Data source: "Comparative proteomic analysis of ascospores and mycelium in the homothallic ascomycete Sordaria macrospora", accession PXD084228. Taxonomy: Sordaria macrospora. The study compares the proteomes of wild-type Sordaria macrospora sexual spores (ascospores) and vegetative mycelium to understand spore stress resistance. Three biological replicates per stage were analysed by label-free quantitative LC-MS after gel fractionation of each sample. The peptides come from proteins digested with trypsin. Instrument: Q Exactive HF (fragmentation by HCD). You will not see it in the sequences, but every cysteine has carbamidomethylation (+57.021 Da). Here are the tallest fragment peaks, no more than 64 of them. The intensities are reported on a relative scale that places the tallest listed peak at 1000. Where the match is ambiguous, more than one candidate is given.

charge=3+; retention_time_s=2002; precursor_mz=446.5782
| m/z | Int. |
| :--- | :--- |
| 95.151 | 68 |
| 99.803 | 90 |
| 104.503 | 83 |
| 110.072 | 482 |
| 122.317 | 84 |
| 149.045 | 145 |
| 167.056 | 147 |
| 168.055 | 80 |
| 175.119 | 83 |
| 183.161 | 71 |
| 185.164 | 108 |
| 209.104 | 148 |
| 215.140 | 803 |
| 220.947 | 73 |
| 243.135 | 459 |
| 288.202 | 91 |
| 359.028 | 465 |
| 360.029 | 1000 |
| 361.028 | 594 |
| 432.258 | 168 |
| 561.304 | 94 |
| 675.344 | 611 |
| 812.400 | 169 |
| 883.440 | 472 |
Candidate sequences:
  IEIVAHNELSGR [confident, 99%]
Monoisotopic mass: 1336.7099 Da
Error: +2.1 ppm
Intensity explained: 53%
Bonds covered: 7 of 11
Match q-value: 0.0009
From protein: 60S ribosomal protein L22 (SMACR_06549, A0A8S8ZXL2)
Position in protein: 69-80
Taxon: Sordaria macrospora
Residues whose order the peaks leave open: I1-E2, I3-V4, L9-G11
Ions assigned:
110.072	immonium H
175.119	y1
209.104	internal AH
215.140	a2
243.135	b2
432.258	y4
561.304	y5
675.344	y6
812.400	y7
883.440	y8